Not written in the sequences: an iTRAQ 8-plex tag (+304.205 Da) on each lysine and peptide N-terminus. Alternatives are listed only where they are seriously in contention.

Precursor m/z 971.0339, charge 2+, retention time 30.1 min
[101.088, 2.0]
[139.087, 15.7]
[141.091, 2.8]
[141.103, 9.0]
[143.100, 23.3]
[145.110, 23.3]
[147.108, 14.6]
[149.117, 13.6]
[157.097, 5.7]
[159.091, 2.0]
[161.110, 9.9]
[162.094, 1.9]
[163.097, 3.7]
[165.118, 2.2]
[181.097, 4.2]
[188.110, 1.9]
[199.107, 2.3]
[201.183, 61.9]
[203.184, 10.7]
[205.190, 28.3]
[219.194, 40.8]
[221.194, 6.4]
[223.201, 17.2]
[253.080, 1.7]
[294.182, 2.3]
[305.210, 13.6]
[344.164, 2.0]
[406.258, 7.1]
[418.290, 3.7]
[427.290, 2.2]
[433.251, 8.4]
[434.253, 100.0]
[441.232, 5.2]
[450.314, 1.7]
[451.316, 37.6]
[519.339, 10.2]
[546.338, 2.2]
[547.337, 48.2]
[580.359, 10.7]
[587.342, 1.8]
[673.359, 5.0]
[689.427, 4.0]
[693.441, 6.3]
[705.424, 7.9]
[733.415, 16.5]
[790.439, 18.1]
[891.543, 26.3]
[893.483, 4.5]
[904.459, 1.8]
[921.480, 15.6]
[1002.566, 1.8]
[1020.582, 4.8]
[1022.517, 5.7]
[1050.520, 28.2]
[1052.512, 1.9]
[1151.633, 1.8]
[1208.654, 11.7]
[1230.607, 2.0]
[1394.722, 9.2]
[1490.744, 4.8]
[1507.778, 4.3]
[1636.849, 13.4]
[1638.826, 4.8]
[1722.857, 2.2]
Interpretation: EIWGMEPTLEK (confidence 0.99)
Precursor error: -0.3 ppm
Matched intensity: 52%
Bonds covered: 9 of 10
Species: Acanthochromis polyacanthus
Observed mass: 1940.053 Da
Residues the ladder does not order: P7-T8
What each peak is:
y1	451.316
y2	580.359
y3	693.441
y5	891.543
y6	1020.582
y7	1151.633
y8	1208.654
y9	1394.722
b1	434.253
b2	547.337
b3	733.415
b4	790.439
b5	921.480
b6	1050.520
b10	1490.744
y6-18	1002.566
b8-18	1230.607
a1	406.258
a2	519.339
a3	705.424
a5	893.483
int(PT-18)	181.097
int(PT)	199.107
int(EPTL)	441.232
imm W	159.091
intact tag	305.210

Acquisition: This one is from Acanthochromis polyacanthus. Sample conditions: material: whole brain; time: juvenile, 5 weeks old; extract: protein, tryptic peptides, SCX fractionated; mixed channels: control and elevated CO2 (short-term, long-term, inter-generational) for sensitive and tolerant parental phenotypes. Enzyme used for proteolysis: trypsin. Mass spectrometer used: Q Exactive HF.